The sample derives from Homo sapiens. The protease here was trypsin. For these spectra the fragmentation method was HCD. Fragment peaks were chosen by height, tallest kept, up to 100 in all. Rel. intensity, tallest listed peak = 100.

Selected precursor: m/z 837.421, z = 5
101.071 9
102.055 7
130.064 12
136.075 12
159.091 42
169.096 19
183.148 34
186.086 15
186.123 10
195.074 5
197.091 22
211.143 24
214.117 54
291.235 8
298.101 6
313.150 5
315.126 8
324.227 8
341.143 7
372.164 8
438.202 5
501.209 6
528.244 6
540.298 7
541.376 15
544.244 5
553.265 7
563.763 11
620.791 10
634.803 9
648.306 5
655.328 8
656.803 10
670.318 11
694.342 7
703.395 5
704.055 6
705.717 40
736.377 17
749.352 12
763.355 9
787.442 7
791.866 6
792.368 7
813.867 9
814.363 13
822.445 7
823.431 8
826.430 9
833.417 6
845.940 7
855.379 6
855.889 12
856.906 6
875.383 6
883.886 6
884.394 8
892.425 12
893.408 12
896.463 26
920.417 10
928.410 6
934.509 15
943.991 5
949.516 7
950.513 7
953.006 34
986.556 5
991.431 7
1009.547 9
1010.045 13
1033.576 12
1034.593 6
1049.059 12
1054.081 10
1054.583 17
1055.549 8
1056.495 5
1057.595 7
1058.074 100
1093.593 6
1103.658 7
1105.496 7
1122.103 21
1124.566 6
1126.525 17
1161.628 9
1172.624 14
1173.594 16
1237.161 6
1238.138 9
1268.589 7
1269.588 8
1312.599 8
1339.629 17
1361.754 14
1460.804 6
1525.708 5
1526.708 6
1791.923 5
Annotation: y18++ = 1058.07, b2+ = 214.12, Imm-W = 159.09, y18+++ = 705.72, y16++ = 953.01, y15++ = 896.46, b2-NH3+ = 197.09, y20++ = 1122.10, b12+ = 1339.63, y11+ = 1361.75, y21++ = 1172.62, y17++ M+1 = 1010.05, Imm-Y = 136.08, b15++ = 855.89, y18-H2O++ = 1049.06, y8+ = 1033.58, b12++ = 670.32, b16++ = 920.42, a2+ = 186.12, Imm-Q = 101.07, b23-H2O++ = 1238.14, y17++ = 1009.55, b11++ = 634.80, b13++ = 763.36, y9+ = 1161.63, b11+ M+1 = 1269.59, Imm-E = 102.06, b11+ = 1268.59, y14++ = 845.94, b10++ = 553.27, b14++ M+1 = 792.37, b13+ M+1 = 1526.71, y19++ = 1093.59, b14++ = 791.87, y22++ = 1237.16, y12+ = 1460.80, y15+ = 1791.92, PSQ internal = 313.15, y16-H2O++ = 943.99, b13+ = 1525.71
Likeliest peptide: VNPSQTHNNLYAWGQETGAPILTDDVSLQVFM(ox)DHLKK
Confidence in the match: 90%
Competing matches: none found
PTMs: oxidation on M32
Elemental formula: C185H284N50O59S
Theoretical neutral mass: 4182.0480 Da
Protein match: Protein transport protein Sec23B (SEC23B, Q15437)
Location: 724-760
Organism: Homo sapiens
Stretches of unproven order: V1-N2, P3-L10, S27-L28, V30-K37